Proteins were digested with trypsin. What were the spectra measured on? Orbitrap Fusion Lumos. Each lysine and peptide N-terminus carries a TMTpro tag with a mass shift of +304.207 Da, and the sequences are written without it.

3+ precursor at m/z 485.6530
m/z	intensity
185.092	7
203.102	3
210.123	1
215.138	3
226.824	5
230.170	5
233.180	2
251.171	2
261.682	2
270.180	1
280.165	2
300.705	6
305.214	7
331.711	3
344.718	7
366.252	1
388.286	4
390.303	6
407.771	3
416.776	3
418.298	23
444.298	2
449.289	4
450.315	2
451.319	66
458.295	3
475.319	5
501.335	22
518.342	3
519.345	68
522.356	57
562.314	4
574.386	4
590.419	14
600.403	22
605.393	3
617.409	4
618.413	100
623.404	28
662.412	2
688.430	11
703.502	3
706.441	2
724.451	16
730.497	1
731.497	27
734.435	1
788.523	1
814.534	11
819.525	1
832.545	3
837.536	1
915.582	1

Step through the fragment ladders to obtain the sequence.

The 3+ precursor ion, m/z 485.6530, has neutral mass 1453.937 Da.

y series, C-terminal end first, starting from the mass of water plus a proton (19.018):
y1 451.319: +432.301 = K(+304.21)
y2 522.356: +71.037 = A
y3 623.404: +101.048 = T
y4 724.451: +101.047 = T
y5 837.536: +113.085 = L/I
Whole peptide (MH+) minus the last y ion: 617.41 = a gap of unknown composition

b ions read from the N-terminal end; the starting point is a proton (1.007):
b1 418.298: +417.291 = L/I with the terminal +304.21
b2 519.345: +101.047 = T
b3 618.413: +99.068 = V
b4 731.497: +113.084 = L/I
b5 832.545: +101.048 = T
Final b -> MH+ less water: 604.39 = a gap of unknown composition

Matched peptide: ITVLTTAK. Calculated mass: 1453.937 Da. Telling L from I takes more than these masses.

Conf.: 99%
Fragment annotation: {"451.319": "y1", "522.356": "y2", "261.682": "y2²⁺", "623.404": "y3", "724.451": "y4", "837.536": "y5", "418.298": "b1", "519.345": "b2", "618.413": "b3", "731.497": "b4", "832.545": "b5", "605.393": "y3-H2O", "706.441": "y4-H2O", "819.525": "y5-H2O", "501.335": "b2-H2O", "600.403": "b3-H2O", "814.534": "b5-H2O", "915.582": "b6-H2O", "390.303": "a1", "590.419": "a3", "703.502": "a4", "185.092": "int(TT-H2O)", "203.102": "int(TT)", "215.138": "int(LT)", "305.214": "whole tag"}